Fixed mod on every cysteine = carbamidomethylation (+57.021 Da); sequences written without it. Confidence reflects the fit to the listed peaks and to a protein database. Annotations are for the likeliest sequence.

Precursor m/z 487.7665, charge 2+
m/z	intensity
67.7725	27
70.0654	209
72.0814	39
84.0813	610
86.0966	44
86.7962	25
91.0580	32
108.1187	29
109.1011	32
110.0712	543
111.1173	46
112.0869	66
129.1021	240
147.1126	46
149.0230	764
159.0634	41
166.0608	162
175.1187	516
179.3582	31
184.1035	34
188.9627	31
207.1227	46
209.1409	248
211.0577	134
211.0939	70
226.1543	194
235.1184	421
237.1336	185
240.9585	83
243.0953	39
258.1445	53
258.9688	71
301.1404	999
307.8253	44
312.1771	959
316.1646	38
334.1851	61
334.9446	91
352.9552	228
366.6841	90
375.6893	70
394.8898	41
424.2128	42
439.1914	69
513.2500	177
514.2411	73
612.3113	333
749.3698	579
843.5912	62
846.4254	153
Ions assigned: {"175.1187": "y1 +R", "312.1771": "y2 +H", "513.2500": "y4 +SN", "612.3113": "y5 +V", "749.3698": "y6 +H", "846.4254": "y7 +P", "226.1543": "b2 +KP", "366.6841": "y6-NH3++", "207.1227": "PH-CO internal", "235.1184": "PH internal", "237.1336": "HV internal", "334.1851": "PHV internal", "70.0654": "immonium P", "72.0814": "immonium V", "84.0813": "immonium K-NH3", "110.0712": "immonium H", "112.0869": "immonium R-NH3"}
Candidates:
#1 KPHVSNHR	99%
Error: -2.2 ppm; Matched intensity: 56%; Cleavages seen: 6 of 7; Protein match: Glutamine synthetase (G4V9E4); Residues: 109-116; Order not fixed by the main ion series: S5-N6

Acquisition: The sample was taken from Schistosoma mansoni. Conditions of this sample: material: male head; time: adult, 45 days after mouse infection; sex: male. Protein cleavage by trypsin.